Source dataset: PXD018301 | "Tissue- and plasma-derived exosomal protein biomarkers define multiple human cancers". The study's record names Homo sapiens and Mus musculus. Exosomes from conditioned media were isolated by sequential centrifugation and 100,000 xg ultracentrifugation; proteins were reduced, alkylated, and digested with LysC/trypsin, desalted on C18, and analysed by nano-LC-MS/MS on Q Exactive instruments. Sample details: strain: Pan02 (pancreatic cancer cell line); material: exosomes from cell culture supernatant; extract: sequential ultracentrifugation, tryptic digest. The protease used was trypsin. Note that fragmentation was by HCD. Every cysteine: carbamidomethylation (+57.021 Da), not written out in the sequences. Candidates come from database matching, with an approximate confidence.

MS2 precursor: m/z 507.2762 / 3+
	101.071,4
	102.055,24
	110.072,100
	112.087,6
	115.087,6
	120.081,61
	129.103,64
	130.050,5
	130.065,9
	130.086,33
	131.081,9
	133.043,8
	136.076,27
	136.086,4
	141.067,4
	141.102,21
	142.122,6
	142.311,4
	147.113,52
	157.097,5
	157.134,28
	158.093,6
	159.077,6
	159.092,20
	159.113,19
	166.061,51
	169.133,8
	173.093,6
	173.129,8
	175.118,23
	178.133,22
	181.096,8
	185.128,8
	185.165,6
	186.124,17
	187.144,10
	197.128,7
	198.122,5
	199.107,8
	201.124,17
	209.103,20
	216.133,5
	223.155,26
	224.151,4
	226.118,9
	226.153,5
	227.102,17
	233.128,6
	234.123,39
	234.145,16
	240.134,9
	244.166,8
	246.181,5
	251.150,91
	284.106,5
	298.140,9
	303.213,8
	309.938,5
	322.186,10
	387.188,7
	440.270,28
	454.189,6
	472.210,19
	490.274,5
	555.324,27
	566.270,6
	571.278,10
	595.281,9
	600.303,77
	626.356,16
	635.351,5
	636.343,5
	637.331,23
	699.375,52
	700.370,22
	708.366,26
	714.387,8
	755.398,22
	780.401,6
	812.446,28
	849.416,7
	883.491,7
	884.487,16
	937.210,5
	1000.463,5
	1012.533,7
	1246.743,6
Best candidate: LHASVEALVCHRK [0.99]
Calculated mass: 1518.8089 Da
Explained intensity: 44%
Backbone bonds with an ion: 10 of 12
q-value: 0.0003
Precursor neutral mass: 1518.807 Da
Explained peaks:
  147.113 y(1)
  303.213 y(2)
  440.270 y(3)
  600.303 y(4)
  699.375 y(5)
  883.491 y(7)
  1012.533 y(8)
  251.150 b(2)
  322.186 b(3)
  637.331 b(6)
  708.366 b(7)
  129.103 y(1)-H2O
  130.086 y(1)-NH3
  490.274 b(5)-H2O
  223.155 a(2)
  387.188 ASVE internal
  102.055 imm E
  110.072 imm H
  112.087 imm R-NH3
  133.043 imm C(cam)